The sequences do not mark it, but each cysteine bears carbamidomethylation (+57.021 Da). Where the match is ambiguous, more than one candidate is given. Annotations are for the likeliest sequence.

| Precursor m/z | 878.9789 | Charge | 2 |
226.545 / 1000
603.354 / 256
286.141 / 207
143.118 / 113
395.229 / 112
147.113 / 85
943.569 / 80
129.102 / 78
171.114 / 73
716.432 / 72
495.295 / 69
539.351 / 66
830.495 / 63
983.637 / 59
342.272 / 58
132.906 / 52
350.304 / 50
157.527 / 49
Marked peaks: 129.102 [y1-H2O] | 143.118 [a2] | 147.113 [y1] | 171.114 [b2] | 286.141 [b3] | 603.354 [y5] | 716.432 [y6] | 830.495 [y7] | 943.569 [y8]
Candidate: GIDVSDVQLNLPVM(+15.99)LK
Probability correct: 0.90
Modifications: oxidation on M14; Mass error: -0.5 ppm; Share of listed intensity explained: 40%; Cleavages seen: 7 of 15; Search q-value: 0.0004; Protein match: Dihydrolipoyl dehydrogenase (FOMPIDRAFT_1026419, S8DJU4); Measured neutral mass: 1755.943 Da

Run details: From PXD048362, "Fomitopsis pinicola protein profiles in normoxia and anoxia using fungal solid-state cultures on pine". The sample was sourced from Fomitopsis pinicola. Proteolysis was carried out with trypsin. Instrument used: Orbitrap Exploris 480.